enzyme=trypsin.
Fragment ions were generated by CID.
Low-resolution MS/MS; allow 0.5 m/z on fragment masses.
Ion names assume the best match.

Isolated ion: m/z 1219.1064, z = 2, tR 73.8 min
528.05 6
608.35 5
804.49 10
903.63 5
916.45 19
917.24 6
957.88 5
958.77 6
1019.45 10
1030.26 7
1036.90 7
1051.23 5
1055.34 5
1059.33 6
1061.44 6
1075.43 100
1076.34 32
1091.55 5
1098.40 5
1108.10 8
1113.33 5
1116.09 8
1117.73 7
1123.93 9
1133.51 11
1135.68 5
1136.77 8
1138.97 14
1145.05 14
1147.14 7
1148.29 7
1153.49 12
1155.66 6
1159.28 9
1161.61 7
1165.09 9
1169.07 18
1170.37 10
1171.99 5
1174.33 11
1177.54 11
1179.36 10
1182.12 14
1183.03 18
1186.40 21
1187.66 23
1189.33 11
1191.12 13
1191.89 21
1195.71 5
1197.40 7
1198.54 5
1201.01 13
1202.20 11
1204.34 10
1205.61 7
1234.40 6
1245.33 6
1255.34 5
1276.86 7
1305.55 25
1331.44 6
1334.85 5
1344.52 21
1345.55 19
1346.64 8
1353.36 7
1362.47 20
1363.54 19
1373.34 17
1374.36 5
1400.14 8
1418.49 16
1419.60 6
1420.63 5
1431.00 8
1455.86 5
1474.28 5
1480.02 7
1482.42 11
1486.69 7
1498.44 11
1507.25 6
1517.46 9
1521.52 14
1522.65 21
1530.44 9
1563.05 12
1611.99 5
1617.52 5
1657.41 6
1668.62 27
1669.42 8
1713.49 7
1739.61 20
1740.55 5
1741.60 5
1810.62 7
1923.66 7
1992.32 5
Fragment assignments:
m/z 528.05: y5-NH3
m/z 804.49: y8
m/z 916.45: b10
m/z 1019.45: b11
m/z 1075.43: y11
m/z 1076.34: y11 iso1
m/z 1186.40: y12-H2O
m/z 1204.34: y12
m/z 1305.55: y13
m/z 1344.52: b14-H2O
m/z 1362.47: b14
m/z 1363.54: b14 iso1
m/z 1418.49: y14
m/z 1419.60: y14 iso1
m/z 1521.52: y15
m/z 1668.62: y16
m/z 1739.61: y17
m/z 1740.55: y17 iso1
m/z 1810.62: y18
m/z 1923.66: y19
Hits:
1) VASGQALAAFCLTEPSSGSDVASIR	confident
Precursor mass error: +1.1 ppm
Observed mass: 2436.198 Da
Residues whose order the peaks leave open: V1-A6, P15-S17, G18-R25